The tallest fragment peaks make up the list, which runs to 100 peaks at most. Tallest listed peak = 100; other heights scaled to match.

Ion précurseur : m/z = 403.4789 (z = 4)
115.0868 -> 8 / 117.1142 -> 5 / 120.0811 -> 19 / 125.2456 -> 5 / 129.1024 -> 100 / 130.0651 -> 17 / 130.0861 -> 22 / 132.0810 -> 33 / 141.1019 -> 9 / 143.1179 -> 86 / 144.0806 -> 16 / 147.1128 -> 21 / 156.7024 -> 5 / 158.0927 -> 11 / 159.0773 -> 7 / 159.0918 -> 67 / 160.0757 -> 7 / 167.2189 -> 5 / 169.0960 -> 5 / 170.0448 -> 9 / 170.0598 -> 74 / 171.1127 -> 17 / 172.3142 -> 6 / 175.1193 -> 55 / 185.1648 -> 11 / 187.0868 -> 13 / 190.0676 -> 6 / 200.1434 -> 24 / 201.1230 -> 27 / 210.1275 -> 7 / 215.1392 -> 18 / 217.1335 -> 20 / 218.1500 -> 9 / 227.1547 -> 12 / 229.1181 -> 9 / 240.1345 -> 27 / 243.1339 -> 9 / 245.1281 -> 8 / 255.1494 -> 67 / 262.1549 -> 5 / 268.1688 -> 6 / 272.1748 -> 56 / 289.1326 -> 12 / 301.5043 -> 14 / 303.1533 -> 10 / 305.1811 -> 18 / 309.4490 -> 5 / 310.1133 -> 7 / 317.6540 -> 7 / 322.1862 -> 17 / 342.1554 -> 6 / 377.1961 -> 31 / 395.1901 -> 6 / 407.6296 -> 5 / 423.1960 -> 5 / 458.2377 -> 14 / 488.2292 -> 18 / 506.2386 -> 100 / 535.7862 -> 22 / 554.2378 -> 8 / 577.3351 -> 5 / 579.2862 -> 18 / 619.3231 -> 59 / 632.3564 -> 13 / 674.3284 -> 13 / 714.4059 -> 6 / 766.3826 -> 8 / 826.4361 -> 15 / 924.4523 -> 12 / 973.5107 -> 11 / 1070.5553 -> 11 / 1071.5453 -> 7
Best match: AVIEKPFGHDLVSAK, 99%
PTMs: none; Mass error: +2.3 ppm; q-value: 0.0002; Neutral mass: 1609.886 Da; Stretches of unproven order: A1-V2, I3-K5, G8-H9, D10-V12
Marked peaks: 129.1024 -> y1-H2O+, 143.1179 -> a2+, 201.1230 -> y2-NH3+, 535.7862 -> y10++, 130.0861 -> y1-NH3+, 147.1128 -> y1+, 120.0811 -> imm F, 305.1811 -> y3+, 171.1127 -> b2+, 826.4361 -> y8+, 632.3564 -> y6+, 1070.5553 -> y10+, 973.5107 -> y9+, 218.1500 -> y2+, 554.2378 -> int PFGHD, 310.1133 -> int GHD, 342.1554 -> int FGH, 423.1960 -> int GHDL

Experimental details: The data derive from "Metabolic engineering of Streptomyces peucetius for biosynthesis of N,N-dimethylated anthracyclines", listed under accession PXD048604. Species of origin: Streptomyces peucetius subsp. caesius. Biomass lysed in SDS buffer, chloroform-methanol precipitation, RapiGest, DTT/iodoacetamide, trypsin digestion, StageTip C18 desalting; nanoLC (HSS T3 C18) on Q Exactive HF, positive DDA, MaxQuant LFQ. The protease used was trypsin. Peptides were fragmented with HCD and the spectra were recorded on Q Exactive HF.